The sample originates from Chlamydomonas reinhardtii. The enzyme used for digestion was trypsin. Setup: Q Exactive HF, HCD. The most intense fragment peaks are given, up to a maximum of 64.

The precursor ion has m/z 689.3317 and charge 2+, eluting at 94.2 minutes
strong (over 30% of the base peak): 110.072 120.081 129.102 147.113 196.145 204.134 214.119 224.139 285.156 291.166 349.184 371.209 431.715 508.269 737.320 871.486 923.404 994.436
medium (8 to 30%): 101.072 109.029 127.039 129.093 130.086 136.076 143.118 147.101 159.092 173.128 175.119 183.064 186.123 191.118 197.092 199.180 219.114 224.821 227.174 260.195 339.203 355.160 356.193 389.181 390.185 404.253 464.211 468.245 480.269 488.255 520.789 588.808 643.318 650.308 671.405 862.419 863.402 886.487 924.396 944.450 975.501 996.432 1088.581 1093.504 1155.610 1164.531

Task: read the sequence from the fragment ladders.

The precursor ion (m/z 689.3317, charge 2+) has a neutral mass of 1376.649 Da.

From a start of water plus a proton (19.018), the y ions read from the C-terminal end:
y1 175.119: +156.101 = R
y3 349.184: +174.065 = a mass that would fit S + S
y4 464.211: +115.027 = D
y6 737.320: +273.109 = a gap (could be C(+57.02) + L/I, or S + W, in either order)
y7 923.404: +186.084 = W
y8 994.436: +71.032 = A
y9 1093.504: +99.068 = V
y10 1164.531: +71.027 = A
End of the y ladder to MH+: 213.13 = a gap (could be G + R, or N + V, in either order)

From the N-terminus, the b series, with one proton (1.007) as its origin:
b2 214.119: +213.112 = a gap (could be G + R, or N + V, in either order)
b3 285.156: +71.037 = A

From these steps alone: [213.112 Da]AVAW[273.109 Da]D[174.065 Da]R.

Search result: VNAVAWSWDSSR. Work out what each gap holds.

213.112 Da is VN, whose residues add up to 213.111.
273.109 Da is SW, whose residues add up to 273.111.
174.065 Da is SS, whose residues add up to 174.064.
The peptide's calculated mass is 1376.647 Da.

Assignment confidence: firm
Interpreted peaks: b3 at 285.156, b2 at 214.119, y8 at 994.436, y7 at 923.404, y3 at 349.184, y6 at 737.320, y1 at 175.119, y9 at 1093.504, y10 at 1164.531, a2 at 186.123, imm(W) at 159.092, b2-NH3 at 197.092, NAVA internal at 356.193, y4 at 464.211